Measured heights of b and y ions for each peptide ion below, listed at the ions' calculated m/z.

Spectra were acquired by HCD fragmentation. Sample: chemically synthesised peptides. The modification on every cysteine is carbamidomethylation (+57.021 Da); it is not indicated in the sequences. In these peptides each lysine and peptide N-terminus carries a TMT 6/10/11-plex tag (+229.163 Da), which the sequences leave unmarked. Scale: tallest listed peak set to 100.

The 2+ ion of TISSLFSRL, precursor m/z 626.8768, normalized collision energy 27
132.10	4	y1
288.20	3	y2
331.22	36	b1
444.30	19	b2
522.30	5	y4
531.33	11	b3
561.33	100	b8²⁺
635.39	3	y5
722.42	6	y6
731.45	31	b5
809.45	16	y7
878.52	18	b6
922.54	15	y8
965.55	5	b7

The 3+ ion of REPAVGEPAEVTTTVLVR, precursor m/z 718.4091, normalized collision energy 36
175.12	21	y1
258.16	6	b2²⁺
274.19	2	y2
342.21	12	b4²⁺
386.27	5	b1
387.27	6	y3
391.74	8	b5²⁺
420.25	20	b6²⁺
484.77	95	b7²⁺
486.34	9	y4
515.31	8	b2
533.30	50	b8²⁺
568.82	35	b9²⁺
587.39	15	y5
593.35	11	y11²⁺
633.34	100	b10²⁺
682.87	29	b11²⁺
686.38	3	y13²⁺
688.44	32	y6
733.40	10	b12²⁺
782.47	8	b5
783.92	2	b13²⁺
789.48	75	y7
834.44	6	b14²⁺
839.49	13	b6
883.98	5	b15²⁺
884.48	2	y17²⁺
888.55	45	y8
968.54	52	b7
1017.59	41	y9
1088.63	31	y10
1136.63	4	b9
1185.68	54	y11
1265.67	12	b10
1314.73	2	y12
1371.75	6	y13
1638.91	2	y16

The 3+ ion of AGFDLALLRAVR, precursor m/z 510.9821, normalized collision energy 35
120.08	4	immonium F
175.12	24	y1
301.21	6	b1
345.22	7	y3
358.23	3	b2
364.25	3	y6²⁺
399.77	4	y7²⁺
456.31	100	y8²⁺
505.30	10	b3
593.86	8	b9²⁺
615.87	9	y11²⁺
620.32	71	b4
629.38	10	b10²⁺
678.91	12	b11²⁺
733.41	18	b5
804.45	17	b6
917.53	3	b7

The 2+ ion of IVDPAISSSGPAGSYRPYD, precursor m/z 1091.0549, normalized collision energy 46
297.11	13	y2
343.25	100	b1
394.16	19	y3
442.32	28	b2
550.26	4	y4
557.35	67	b3
654.40	4	b4
672.30	3	y13²⁺
713.33	2	y5
725.44	14	b5
800.36	1	y6
838.52	3	b6
857.38	2	y7
1025.47	2	y9
1082.49	2	y10
1169.52	1	y11
1343.59	1	y13
1624.76	3	y16